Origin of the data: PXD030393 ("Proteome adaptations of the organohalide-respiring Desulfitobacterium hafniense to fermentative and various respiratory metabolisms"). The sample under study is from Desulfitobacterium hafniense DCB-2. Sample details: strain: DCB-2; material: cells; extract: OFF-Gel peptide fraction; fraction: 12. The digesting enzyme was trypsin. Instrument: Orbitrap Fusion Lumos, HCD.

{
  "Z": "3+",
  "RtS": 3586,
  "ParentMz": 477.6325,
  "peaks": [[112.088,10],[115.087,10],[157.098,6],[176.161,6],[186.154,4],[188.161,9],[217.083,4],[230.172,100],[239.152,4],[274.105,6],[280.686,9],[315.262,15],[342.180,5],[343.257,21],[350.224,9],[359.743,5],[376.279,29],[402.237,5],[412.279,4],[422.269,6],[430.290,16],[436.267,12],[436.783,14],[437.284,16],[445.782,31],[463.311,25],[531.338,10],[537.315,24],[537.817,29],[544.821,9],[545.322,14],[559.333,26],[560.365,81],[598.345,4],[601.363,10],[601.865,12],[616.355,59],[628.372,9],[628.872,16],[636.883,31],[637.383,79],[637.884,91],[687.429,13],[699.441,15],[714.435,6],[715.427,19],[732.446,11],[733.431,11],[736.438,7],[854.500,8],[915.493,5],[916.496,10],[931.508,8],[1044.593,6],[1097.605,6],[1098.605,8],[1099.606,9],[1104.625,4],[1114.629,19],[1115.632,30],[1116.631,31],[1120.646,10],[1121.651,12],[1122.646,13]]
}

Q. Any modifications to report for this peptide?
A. Yes. Mods: a TMT 6/10/11-plex tag on the N-terminus and a TMT 6/10/11-plex tag on K9.

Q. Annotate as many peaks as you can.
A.
112.088: imm R-NH3
230.172: cleaved tag
274.105: int(SEG)
280.686: y3²⁺
315.262: a1
343.257: b1
350.224: y4-NH3²⁺
376.279: y1
412.279: b2-H2O
430.290: b2
436.267: b6²⁺
436.783: y6²⁺
463.311: y2
531.338: a3
544.821: y8²⁺
559.333: b3
560.365: y3
598.345: b4-H2O
616.355: b4
687.429: a5
699.441: y4-NH3
715.427: b5
854.500: b6-NH3

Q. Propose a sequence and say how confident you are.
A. [+229.1629]-LSEGVRPSK[+229.1629]
Estimated confidence: confident

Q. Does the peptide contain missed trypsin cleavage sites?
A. Missed cleavages: none.

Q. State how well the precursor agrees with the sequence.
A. Expected m/z 477.6292; deviation +6.8 ppm.

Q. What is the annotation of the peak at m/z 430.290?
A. The peak at m/z 430.290 is the ion b2, which here means the first 2 residues (LS), charge 1+.

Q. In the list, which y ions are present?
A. y1, y2, y3, y6 and y8.